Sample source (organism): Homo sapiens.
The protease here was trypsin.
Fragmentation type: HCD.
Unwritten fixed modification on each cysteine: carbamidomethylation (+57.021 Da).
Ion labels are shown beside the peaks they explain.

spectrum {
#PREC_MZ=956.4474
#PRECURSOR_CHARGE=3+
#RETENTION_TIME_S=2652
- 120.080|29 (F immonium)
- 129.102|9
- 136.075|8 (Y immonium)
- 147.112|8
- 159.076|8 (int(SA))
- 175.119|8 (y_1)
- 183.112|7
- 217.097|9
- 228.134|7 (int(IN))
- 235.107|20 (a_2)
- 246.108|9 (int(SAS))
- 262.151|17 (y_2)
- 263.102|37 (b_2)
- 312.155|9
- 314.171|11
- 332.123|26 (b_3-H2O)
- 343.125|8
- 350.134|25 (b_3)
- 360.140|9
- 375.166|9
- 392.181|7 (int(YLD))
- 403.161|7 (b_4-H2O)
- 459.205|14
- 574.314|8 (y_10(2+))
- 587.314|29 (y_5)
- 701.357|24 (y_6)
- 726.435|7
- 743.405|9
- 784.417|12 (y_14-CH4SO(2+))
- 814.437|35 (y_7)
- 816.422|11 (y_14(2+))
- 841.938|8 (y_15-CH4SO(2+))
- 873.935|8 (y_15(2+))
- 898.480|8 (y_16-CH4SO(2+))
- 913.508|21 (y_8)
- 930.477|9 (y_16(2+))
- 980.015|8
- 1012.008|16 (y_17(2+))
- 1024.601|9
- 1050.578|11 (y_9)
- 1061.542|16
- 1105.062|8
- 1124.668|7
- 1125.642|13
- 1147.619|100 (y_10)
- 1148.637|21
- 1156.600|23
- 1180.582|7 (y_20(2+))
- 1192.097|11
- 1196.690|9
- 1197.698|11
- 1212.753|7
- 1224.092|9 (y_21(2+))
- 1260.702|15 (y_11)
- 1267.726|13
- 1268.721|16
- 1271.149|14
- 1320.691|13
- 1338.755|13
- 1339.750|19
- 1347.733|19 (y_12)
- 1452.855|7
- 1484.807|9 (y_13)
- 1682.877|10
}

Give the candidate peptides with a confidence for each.
FDSASSSYYLDM(ox)HSLPHVINPVESR - near certain, 99%

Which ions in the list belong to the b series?
b2 and b3.

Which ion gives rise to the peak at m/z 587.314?
m/z 587.314 is y_5: the last 5 residues (PVESR), charge 1+.

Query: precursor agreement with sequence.
Theory gives m/z 956.4483; the error is then -1.0 ppm.